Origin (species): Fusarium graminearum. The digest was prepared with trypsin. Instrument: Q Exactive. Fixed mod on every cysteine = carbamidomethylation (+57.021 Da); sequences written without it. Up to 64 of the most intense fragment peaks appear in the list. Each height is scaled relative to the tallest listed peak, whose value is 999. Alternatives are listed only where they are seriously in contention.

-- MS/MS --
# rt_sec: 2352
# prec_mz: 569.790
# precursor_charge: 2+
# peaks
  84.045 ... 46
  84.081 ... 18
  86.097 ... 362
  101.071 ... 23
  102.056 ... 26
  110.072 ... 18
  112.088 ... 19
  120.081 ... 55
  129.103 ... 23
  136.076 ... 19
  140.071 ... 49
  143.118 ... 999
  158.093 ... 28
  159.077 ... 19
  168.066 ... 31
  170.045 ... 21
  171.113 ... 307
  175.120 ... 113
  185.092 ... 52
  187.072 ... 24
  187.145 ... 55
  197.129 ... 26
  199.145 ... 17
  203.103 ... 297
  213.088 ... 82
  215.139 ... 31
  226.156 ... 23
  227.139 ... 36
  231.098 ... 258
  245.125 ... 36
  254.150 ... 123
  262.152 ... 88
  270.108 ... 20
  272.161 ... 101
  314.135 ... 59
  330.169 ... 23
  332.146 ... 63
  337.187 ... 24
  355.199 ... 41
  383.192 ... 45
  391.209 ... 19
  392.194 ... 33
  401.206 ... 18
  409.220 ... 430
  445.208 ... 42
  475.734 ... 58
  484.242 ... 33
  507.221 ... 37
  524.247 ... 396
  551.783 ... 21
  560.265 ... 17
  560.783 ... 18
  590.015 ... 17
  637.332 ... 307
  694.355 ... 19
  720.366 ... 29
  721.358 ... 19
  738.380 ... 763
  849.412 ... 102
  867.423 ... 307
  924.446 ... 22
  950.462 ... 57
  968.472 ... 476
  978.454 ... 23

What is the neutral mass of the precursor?
1137.565 Da, where the mass equals 2 times (m/z − 1.00728).

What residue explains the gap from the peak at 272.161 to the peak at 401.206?
The difference is 129.045, which corresponds to glutamate (E), residue mass 129.043.

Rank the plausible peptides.
GITETIDFSR (99%)

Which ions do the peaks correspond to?
175.120  y1 +R
262.152  y2 +S
409.220  y3 +F
524.247  y4 +D
637.332  y5 +I
738.380  y6 +T
867.423  y7 +E
968.472  y8 +T
171.113  b2 +GI
272.161  b3 +T
401.206  b4 +E
158.093  y1-17
245.125  y2-17
391.209  y3-18
392.194  y3-17
507.221  y4-17
720.366  y6-18
721.358  y6-17
849.412  y7-18
950.462  y8-18
475.734  y8-18^2
254.150  b3-18
383.192  b4-18
484.242  b5-18
143.118  a2
560.783  precursor-18^2
187.145  internal-IT-28
197.129  internal-IT-18
203.103  internal-TE-28
213.088  internal-TE-18
215.139  internal-IT
231.098  internal-TE
314.135  internal-TET-18
330.169  internal-TID
332.146  internal-TET
84.045  Imm-E-18
86.097  Imm-L/I
102.056  Imm-E
112.088  Imm-R-17
120.081  Imm-F

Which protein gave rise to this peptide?
NAD(P)-binding domain-containing protein (FUG_LOCUS452749, A0A2H3GBE9, Gibberella zeae), residues 333 to 342.